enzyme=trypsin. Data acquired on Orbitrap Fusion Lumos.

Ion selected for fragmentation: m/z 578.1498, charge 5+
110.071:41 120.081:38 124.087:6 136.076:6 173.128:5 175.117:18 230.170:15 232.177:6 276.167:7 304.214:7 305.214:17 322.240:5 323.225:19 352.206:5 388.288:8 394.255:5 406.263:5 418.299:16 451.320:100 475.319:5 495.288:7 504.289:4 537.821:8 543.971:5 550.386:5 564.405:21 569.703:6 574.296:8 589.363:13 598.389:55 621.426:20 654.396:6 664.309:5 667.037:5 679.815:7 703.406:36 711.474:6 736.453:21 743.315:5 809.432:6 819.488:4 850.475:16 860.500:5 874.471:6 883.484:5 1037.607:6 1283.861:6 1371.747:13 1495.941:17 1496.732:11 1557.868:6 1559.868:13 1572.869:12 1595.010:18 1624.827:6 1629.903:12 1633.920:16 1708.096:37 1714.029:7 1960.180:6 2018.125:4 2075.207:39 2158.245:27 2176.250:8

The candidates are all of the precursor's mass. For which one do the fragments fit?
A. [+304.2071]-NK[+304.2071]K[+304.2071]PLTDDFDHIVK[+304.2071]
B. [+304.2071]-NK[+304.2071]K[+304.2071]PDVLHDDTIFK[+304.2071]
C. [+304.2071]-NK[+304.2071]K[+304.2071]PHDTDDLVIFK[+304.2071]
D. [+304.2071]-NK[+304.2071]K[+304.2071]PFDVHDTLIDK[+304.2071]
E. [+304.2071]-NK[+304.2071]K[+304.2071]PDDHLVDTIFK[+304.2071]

B.

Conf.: 99%
Identified fragments: 110.071 immonium H; 120.081 immonium F; 305.214 whole tag; 451.320 y1; 598.389 y2; 711.474 y3; 1283.861 b3; 1495.941 b5; 1595.010 b6; 1708.096 b7; 1960.180 b9; 2075.207 b10; 2158.245 b11-H2O; 2176.250 b11